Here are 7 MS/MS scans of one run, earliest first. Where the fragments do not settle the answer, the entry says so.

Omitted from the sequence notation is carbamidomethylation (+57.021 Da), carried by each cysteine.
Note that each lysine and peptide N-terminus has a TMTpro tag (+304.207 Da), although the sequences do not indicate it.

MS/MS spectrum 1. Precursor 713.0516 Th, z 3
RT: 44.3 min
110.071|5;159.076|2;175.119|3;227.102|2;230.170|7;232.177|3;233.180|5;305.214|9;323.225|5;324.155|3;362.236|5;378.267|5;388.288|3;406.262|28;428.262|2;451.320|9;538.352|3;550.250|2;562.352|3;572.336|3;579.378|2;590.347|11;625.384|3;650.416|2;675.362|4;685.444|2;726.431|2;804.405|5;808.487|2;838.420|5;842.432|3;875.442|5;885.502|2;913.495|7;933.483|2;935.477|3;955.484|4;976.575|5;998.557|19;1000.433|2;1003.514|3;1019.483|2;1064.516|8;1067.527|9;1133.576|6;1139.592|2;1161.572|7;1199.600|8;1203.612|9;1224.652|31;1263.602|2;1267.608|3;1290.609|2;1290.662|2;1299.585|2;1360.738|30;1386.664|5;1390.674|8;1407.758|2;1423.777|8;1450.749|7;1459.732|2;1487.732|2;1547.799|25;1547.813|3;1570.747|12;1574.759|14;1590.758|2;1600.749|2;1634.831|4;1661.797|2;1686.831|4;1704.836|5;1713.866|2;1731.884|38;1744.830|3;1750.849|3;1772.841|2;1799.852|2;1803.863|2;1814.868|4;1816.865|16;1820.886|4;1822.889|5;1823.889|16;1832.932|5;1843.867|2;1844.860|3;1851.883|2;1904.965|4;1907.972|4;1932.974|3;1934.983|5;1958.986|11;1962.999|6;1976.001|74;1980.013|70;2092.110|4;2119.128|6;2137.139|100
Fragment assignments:
  305.214 whole tag
  324.155 internal-PPE
  378.267 a1
  406.262 b1
  451.320 y1
  562.352 a3
  572.336 b3-H2O
  579.378 y2
  590.347 b3
  650.416 y3
  808.487 y5
  885.502 a6
  913.495 b6
  976.575 y7
  1133.576 a8
  1161.572 b8
  1224.652 y9
  1450.749 y11
  1459.732 a12
  1487.732 b12
  1547.799 y12
  1634.831 y13
  1686.831 b14
  1713.866 y14-H2O
  1731.884 y14
  2137.139 p
Interpretation: TPSPPEPEPAGTAQK, carrying a sodium ion in place of a proton (+21.982 Da) at an undetermined site
ID confidence: high

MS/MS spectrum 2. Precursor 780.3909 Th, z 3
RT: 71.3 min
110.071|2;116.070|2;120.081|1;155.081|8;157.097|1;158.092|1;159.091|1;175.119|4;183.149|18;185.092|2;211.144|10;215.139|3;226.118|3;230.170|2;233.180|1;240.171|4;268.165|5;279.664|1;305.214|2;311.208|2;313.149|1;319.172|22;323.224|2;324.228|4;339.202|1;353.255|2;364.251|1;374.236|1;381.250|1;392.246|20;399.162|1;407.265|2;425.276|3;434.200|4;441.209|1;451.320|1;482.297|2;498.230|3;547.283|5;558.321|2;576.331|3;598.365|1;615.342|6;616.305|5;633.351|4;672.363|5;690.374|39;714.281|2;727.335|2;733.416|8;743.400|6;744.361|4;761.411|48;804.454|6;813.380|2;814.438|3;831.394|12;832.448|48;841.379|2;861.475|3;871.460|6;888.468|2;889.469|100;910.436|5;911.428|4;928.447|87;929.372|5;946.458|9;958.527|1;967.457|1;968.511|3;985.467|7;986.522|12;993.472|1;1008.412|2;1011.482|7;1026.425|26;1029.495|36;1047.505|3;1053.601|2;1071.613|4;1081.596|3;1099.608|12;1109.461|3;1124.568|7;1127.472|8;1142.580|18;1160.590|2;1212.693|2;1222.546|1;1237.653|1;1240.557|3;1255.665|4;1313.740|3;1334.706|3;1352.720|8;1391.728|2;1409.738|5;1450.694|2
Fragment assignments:
  155.081 internal-GP
  157.097 internal-PS-CO
  158.092 y1-NH3
  175.119 y1
  183.149 internal-PL-CO
  185.092 internal-PS
  211.144 internal-PL
  215.139 internal-LT
  226.118 internal-AGP
  268.165 internal-GPL
  305.214 whole tag
  313.149 internal-PSQ
  319.172 y3
  324.228 internal-PLL
  339.202 internal-AGPL
  364.251 a1
  381.250 internal-GPLL
  392.246 b1
  425.276 internal-PLLT
  434.200 y4
  441.209 internal-PSGGAA
  547.283 y5
  558.321 b3-H2O
  576.331 b3
  615.342 b4-H2O
  616.305 y6-H3PO4
  633.351 b4
  672.363 b5-H2O
  690.374 b5
  714.281 y6
  733.416 a6
  743.400 b6-H2O
  744.361 y7-H3PO4
  761.411 b6
  804.454 a7
  814.438 b7-H2O
  831.394 y8-H3PO4
  832.448 b7
  861.475 a8
  871.460 b8-H2O
  889.469 b8
  928.447 y9-H3PO4
  929.372 y8
  958.527 a9
  968.511 b9-H2O
  986.522 b9
  1008.412 y9-H2O
  1026.425 y9
  1029.495 y10-H3PO4
  1071.613 a10
  1081.596 b10-H2O
  1099.608 b10
  1109.461 y10-H2O
  1127.472 y10
  1142.580 y11-H3PO4
  1212.693 b11
  1222.546 y11-H2O
  1240.557 y11
  1255.665 y12-H3PO4
  1313.740 b12
  1352.720 y13-H3PO4
  1409.738 y14-H3PO4
  1450.694 y13
Interpretation: SPSGGAAGPLLTPSQS(ph)LDGSR
ID confidence: very high

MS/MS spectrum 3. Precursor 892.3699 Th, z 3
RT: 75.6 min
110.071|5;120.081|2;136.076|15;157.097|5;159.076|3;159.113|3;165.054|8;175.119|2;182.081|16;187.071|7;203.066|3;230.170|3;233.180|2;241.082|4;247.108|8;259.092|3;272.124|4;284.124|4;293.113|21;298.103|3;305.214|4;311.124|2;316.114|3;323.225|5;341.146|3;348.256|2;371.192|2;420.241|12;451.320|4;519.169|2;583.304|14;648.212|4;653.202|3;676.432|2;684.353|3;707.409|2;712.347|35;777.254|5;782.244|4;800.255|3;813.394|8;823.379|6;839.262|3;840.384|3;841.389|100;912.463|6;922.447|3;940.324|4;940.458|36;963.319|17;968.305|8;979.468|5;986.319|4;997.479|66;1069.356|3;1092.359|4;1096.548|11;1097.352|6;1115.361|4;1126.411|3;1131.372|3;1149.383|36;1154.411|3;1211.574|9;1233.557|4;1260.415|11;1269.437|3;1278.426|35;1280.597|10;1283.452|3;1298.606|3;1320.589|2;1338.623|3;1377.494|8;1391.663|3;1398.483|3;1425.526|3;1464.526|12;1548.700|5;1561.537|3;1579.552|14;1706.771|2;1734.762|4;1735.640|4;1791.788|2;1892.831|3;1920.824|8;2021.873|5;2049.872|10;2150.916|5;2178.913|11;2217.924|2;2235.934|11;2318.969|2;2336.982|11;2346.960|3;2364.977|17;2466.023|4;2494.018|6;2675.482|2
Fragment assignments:
  136.076 immonium Y
  157.097 internal-VG
  159.076 internal-EG-CO
  182.081 y1
  187.071 internal-EG
  203.066 internal-DS
  241.082 internal-EE-H2O
  259.092 internal-EE
  272.124 internal-GVD
  293.113 y2-H2O
  298.103 internal-GEE-H2O
  305.214 whole tag
  311.124 y2
  316.114 internal-GEE
  371.192 internal-VGVD
  420.241 b1
  583.304 b2
  684.353 a3
  712.347 b3
  813.394 a4
  823.379 b4-H2O
  841.389 b4
  912.463 a5
  922.447 b5-H2O
  940.458 b5
  979.468 b6-H2O
  997.479 b6
  1092.359 y9
  1096.548 b7
  1131.372 y10-H2O
  1149.383 y10
  1211.574 b8
  1260.415 y11-H2O
  1278.426 y11
  1280.597 b9-H2O
  1298.606 b9
  1377.494 y12
  1464.526 y13
  1561.537 y14-H2O
  1579.552 y14
  1706.771 a13
  1734.762 b13
  1735.640 y16
  1791.788 b14
  1892.831 a15
  1920.824 b15
  2021.873 a16
  2049.872 b16
  2150.916 a17
  2178.913 b17
  2217.924 b18-H2O
  2235.934 b18
  2336.982 a19
  2346.960 b19-H2O
  2364.977 b19
  2466.023 a20
  2494.018 b20
Interpretation: DYEEVGVDSVEGEGEEEGEEY and a sodium ion in place of a proton (+21.982 Da), position not fixed by the fragments
ID confidence: high

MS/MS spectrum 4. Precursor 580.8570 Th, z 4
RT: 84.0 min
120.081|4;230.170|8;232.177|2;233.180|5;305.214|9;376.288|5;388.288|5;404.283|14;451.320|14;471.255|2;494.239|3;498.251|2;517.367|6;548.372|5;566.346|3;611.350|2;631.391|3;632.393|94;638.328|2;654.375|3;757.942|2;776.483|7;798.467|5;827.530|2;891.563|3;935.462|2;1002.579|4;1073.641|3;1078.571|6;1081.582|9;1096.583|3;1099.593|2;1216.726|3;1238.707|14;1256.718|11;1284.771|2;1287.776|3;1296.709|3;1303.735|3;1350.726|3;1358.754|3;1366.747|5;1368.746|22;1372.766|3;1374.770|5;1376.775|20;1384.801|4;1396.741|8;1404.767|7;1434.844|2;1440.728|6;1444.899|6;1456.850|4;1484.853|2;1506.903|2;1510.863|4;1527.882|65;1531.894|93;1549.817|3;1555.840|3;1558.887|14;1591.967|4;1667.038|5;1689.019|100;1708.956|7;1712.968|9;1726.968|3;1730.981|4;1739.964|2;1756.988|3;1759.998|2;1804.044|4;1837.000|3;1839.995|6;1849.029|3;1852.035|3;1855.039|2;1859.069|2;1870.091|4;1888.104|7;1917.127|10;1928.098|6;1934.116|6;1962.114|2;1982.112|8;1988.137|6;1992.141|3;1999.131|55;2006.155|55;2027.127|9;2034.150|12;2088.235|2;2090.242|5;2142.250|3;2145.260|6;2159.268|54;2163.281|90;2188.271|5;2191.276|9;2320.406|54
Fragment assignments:
  120.081 immonium F
  305.214 whole tag
  376.288 a1
  404.283 b1
  451.320 y1
  517.367 b2
  632.393 b3
  798.467 y4
  891.563 internal-PFTIK
  1444.899 y7
  1591.967 y8
  1689.019 y9
  1804.044 y10
  1870.091 b11
  1917.127 y11
  2320.406 p
Interpretation: VLDPFTIKPLDK plus a sodium ion in place of a proton (+21.982 Da), site not determined
ID confidence: high

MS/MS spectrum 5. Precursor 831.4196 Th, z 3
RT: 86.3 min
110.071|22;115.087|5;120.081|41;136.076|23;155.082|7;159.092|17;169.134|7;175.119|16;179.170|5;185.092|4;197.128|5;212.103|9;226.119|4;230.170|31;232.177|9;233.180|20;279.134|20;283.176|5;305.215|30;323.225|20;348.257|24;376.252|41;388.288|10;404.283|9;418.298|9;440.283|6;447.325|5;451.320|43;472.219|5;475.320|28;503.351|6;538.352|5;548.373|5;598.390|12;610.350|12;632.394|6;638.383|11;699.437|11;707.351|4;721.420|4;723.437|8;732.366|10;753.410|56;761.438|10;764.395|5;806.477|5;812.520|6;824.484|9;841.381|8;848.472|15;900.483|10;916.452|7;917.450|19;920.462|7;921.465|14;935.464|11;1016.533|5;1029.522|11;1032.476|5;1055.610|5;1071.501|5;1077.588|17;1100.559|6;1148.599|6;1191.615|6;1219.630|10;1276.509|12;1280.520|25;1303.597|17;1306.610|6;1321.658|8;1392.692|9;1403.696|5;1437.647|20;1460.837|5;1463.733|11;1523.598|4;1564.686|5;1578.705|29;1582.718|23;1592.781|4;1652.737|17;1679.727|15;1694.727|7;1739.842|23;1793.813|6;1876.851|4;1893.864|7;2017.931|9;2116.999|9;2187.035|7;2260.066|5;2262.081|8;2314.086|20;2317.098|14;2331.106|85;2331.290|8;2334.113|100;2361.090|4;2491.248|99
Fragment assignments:
  120.081 immonium F
  136.076 immonium Y
  305.215 whole tag
  348.257 a1
  376.252 b1
  447.325 a2
  451.320 y1
  475.320 b2
  598.390 y2
  638.383 b3
  699.437 y3
  732.366 y10^2
  753.410 b4
  812.520 y4
  900.483 b5
  1029.522 b6
  1055.610 y6
  1100.559 b7
  1321.658 y8
  1392.692 y9
  1437.647 b10
  1463.733 y10
  1592.781 y11
  1739.842 y12
  1793.813 b13
  1876.851 b14-H2O
  2017.931 y14
  2116.999 y15
Interpretation: AVYDFEAAEDNELTFK with a sodium ion in place of a proton (+21.982 Da); the site is not settled
ID confidence: high

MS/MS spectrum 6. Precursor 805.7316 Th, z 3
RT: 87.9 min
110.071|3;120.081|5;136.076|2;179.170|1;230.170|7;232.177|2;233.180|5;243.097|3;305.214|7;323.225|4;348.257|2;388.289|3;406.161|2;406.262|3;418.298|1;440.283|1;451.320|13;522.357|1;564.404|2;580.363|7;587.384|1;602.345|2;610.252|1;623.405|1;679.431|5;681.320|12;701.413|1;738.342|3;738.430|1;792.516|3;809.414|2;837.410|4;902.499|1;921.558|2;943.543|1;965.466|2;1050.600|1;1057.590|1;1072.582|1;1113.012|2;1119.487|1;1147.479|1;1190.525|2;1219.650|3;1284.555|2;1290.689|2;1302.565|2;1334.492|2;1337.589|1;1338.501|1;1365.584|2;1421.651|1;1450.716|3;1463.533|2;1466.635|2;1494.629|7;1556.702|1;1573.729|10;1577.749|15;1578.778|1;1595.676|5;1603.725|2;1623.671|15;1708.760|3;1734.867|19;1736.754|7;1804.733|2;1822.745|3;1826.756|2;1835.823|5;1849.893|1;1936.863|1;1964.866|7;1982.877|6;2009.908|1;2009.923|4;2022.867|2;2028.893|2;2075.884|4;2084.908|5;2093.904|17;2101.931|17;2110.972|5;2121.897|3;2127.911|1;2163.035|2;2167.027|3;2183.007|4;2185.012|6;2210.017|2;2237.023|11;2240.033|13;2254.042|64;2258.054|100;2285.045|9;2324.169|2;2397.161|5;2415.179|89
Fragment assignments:
  120.081 immonium F
  305.214 whole tag
  406.262 b1
  451.320 y1
  580.363 y2
  679.431 y3
  681.320 b3
  738.342 b4
  792.516 y4
  809.414 a5
  837.410 b5
  921.558 y5
  965.466 b6
  1072.582 y6
  1219.650 y7
  1290.689 y8
  1450.716 y9
  1466.635 a10
  1494.629 b10
  1578.778 y10
  1595.676 a11
  1623.671 b11
  1708.760 a12
  1734.867 y12
  1736.754 b12
  1835.823 b13
  1849.893 y13
  1936.863 a14
  1964.866 b14
  2009.923 y14
  2415.179 p
Interpretation: TCDGVQCAFEELVEK and a sodium ion in place of a proton (+21.982 Da), position not fixed by the fragments
ID confidence: high

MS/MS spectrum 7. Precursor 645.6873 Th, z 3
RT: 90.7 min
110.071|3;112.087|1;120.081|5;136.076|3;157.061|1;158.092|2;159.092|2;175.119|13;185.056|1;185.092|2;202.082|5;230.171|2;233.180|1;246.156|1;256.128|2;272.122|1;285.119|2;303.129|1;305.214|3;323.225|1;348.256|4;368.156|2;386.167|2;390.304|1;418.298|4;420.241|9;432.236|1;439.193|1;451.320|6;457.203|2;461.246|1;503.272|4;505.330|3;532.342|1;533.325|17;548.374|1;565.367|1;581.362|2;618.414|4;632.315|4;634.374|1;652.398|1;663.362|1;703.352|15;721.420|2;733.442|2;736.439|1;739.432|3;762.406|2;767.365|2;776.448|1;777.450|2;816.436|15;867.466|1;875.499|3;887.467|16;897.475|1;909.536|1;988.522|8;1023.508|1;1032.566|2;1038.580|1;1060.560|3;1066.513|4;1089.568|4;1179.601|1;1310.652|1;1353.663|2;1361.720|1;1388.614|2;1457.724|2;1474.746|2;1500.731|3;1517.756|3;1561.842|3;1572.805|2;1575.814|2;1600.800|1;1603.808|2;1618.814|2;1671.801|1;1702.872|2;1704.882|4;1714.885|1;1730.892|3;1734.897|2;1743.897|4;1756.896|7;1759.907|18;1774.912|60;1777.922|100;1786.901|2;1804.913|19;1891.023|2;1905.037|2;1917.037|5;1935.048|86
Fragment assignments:
  112.087 immonium R-NH3
  120.081 immonium F
  158.092 y1-NH3
  175.119 y1
  305.214 whole tag
  390.304 a1
  418.298 b1
  461.246 y4
  565.367 b2
  652.398 b3
  721.420 b4-H2O
  739.432 b4
  762.406 y7
  875.499 y8
  909.536 b6
  1032.566 a7
  1060.560 b7
  1066.513 y10-NH3
  1179.601 y11-NH3
  1353.663 y13-NH3
  1361.720 b10
  1500.731 y14-NH3
  1517.756 y14
  1561.842 b12
  1743.897 b14-NH3
  1935.048 p
Interpretation: LFSSLGELSTISAQR with a sodium ion in place of a proton (+21.982 Da) (unlocalised)
ID confidence: low

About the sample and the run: Derived from Rattus norvegicus. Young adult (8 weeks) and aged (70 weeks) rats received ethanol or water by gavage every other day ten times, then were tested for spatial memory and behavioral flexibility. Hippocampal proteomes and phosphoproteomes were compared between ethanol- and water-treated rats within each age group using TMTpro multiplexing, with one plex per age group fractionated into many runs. Experimental condition: material: hippocampus; time: aged (70 weeks old at start); tmt mix: ethanol gavage and water gavage rats; fraction: 18. Protease for the digest: trypsin. Run on Q Exactive HF.